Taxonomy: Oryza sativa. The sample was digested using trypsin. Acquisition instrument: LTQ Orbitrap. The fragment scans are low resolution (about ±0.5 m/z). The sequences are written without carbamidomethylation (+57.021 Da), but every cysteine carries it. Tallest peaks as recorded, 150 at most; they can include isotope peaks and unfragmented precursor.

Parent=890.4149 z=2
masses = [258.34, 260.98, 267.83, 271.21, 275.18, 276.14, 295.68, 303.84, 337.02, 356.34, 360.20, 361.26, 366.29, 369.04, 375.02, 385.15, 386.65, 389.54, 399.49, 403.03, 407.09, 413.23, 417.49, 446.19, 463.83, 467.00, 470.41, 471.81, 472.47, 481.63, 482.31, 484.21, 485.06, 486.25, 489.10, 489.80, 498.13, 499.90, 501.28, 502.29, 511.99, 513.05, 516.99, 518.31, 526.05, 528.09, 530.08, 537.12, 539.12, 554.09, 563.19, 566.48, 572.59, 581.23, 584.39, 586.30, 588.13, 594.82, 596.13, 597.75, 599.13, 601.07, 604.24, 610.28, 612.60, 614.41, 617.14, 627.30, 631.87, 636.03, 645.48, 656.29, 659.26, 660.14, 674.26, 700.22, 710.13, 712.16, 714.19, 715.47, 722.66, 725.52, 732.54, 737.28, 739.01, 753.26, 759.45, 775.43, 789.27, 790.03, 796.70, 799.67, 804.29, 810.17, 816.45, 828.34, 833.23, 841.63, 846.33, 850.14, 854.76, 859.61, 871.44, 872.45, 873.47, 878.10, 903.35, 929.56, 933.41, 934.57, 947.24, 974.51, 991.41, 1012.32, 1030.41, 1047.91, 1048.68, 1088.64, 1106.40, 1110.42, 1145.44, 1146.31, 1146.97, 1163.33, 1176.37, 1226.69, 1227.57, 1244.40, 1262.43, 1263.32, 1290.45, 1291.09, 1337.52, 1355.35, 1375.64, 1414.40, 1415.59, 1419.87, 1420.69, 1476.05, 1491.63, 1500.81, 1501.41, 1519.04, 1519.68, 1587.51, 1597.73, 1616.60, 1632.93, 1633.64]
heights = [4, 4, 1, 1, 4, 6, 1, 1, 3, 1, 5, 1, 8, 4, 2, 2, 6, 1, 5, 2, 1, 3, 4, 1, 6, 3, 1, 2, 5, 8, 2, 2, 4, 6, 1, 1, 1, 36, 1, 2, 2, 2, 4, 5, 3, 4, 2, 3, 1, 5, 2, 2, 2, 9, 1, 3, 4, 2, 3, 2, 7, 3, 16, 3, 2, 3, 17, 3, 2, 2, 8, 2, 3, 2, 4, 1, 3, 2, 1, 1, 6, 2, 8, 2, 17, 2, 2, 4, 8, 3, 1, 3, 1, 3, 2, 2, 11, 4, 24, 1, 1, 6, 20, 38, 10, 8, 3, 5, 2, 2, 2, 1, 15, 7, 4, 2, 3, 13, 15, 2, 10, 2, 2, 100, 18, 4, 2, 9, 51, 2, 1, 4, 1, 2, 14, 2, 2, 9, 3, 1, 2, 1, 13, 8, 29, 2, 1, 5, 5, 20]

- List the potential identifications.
  DSTTIVGDGTTQDEVNK, confident, 99%

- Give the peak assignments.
  260.98: y2; 276.14: a3; 360.20: y3; 361.26: y3 13C; 499.90: b5-H2O; 518.31: b5; 599.13: b6-H2O; 604.24: y5; 617.14: b6; 656.29: b7-H2O; 674.26: b7; 732.54: y6; 739.01: y14++; 789.27: b8; 828.34: b9-H2O; 833.23: y7; 846.33: b9; 947.24: b10; 991.41: y9; 1030.41: b11-H2O; 1106.40: y10; 1145.44: y11-H2O; 1146.31: y11-H2O 13C; 1163.33: y11; 1176.37: b12; 1244.40: y12-H2O; 1262.43: y12; 1263.32: y12 13C; 1375.64: y13; 1491.63: a15; 1501.41: b15-H2O; 1519.68: b15; 1616.60: b16-NH3; 1633.64: b16